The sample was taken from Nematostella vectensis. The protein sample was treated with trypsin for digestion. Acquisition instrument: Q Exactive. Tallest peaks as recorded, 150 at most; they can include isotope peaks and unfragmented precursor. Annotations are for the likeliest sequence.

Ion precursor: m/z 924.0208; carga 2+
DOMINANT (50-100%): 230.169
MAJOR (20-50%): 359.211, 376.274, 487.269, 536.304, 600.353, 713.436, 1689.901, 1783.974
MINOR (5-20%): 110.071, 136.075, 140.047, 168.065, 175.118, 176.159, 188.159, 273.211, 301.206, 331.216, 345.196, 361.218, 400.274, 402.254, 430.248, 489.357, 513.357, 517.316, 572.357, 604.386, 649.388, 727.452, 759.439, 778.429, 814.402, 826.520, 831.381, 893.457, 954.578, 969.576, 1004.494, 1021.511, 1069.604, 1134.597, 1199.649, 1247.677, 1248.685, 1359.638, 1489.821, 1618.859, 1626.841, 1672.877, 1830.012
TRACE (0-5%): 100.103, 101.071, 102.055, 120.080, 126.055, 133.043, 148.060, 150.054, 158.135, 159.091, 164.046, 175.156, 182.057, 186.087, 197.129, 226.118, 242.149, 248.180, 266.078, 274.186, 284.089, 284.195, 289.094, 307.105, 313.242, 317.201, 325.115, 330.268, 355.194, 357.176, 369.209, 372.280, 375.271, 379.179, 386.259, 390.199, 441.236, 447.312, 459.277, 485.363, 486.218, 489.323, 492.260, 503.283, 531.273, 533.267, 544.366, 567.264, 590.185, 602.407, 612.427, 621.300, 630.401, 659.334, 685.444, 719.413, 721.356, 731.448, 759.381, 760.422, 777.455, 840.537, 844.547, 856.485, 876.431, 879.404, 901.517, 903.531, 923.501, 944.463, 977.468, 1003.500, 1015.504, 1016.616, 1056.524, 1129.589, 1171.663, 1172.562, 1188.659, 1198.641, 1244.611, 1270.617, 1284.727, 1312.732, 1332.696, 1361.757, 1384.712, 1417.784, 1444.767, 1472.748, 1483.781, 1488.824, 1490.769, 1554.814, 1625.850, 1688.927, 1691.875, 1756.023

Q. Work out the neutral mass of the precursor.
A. Using (m/z − 1.00728) × 2, the mass is 1846.027 Da.

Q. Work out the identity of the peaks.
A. 101.07 = imm Q; 102.06 = imm E; 133.04 = imm C(cam); 230.17 = tag ion; 242.15 = internal AGL; 284.20 = internal GLI; 331.22 = a1; 357.18 = internal LQD; 359.21 = b1; 376.27 = y1; 402.25 = a2; 430.25 = b2; 459.28 = a3; 486.22 = internal LQDE; 487.27 = b3; 536.30 = y2; 572.36 = a4; 600.35 = b4; 649.39 = y3; 685.44 = a5; 713.44 = b5; 760.42 = y4-H2O; 778.43 = y4; 826.52 = b6; 876.43 = y5-NH3; 893.46 = y5; 954.58 = b7; 1003.50 = y6-H2O; 1004.49 = y6-NH3; 1021.51 = y6; 1069.60 = b8; 1134.60 = y7; 1198.64 = b9; 1247.68 = y8; 1417.78 = y10; 1488.82 = y11

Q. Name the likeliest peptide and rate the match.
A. (tmt)-EAGLILQDELC(cam)K(tmt) [confident]

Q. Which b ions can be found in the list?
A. b1, b2, b3, b4, b5, b6, b7, b8 and b9.